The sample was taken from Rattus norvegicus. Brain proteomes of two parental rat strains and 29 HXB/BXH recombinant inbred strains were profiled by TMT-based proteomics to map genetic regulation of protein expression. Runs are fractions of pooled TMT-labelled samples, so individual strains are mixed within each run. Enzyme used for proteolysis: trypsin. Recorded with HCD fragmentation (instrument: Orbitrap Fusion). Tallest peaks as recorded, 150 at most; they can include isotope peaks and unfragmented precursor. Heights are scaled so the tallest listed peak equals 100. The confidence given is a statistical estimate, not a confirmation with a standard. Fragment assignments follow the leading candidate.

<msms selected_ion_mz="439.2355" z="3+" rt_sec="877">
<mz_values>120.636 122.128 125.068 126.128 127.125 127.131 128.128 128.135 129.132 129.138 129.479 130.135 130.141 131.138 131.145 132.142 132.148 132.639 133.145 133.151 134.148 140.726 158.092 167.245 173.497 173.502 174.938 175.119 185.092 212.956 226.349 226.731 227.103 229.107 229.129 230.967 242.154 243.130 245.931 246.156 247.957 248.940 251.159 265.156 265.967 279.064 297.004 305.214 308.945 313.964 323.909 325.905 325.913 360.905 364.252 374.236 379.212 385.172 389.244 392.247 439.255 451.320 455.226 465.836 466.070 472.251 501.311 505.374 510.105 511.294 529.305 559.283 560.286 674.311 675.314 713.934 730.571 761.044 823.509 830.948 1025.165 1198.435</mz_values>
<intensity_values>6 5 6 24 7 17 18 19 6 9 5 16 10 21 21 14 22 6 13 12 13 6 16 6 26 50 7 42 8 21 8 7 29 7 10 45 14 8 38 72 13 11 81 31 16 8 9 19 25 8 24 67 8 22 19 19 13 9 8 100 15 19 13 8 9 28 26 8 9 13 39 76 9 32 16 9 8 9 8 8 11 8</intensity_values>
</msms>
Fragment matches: 175.119 [y1], 246.156 [y2], 472.251 [y4], 559.283 [y5], 674.311 [y6], 392.247 [b1], 529.305 [b2], 265.156 [b2^2], 379.212 [b4^2], 158.092 [y1-NH3], 229.129 [y2-NH3], 455.226 [y4-NH3], 511.294 [b2-H2O], 364.252 [a1], 501.311 [a2], 185.092 [SP internal], 227.103 [PE internal], 385.172 [SPEA internal], 305.214 [whole tag], 126.128 [reporter], 127.125 [reporter], 127.131 [reporter], 128.128 [reporter], 128.135 [reporter], 129.132 [reporter], 129.138 [reporter], 130.135 [reporter], 130.141 [reporter], 131.138 [reporter], 131.145 [reporter], 132.142 [reporter], 132.148 [reporter], 133.145 [reporter], 133.151 [reporter], 134.148 [reporter], 560.286 [y5 iso1], 675.314 [y6 iso1]
Plausible peptides:
- [+304.2071]-SHLDSPEAR [very high]
PTMs: a TMTpro tag on the N-terminus
Molecular formula: C49[13C]7H91N15[15N]2O19
Matched intensity: 54%
Protein: RNA-binding protein 42 (Rbm42, Q6AXT7)
Observed mass: 1314.685 Da
Order taken from the database: P6-E7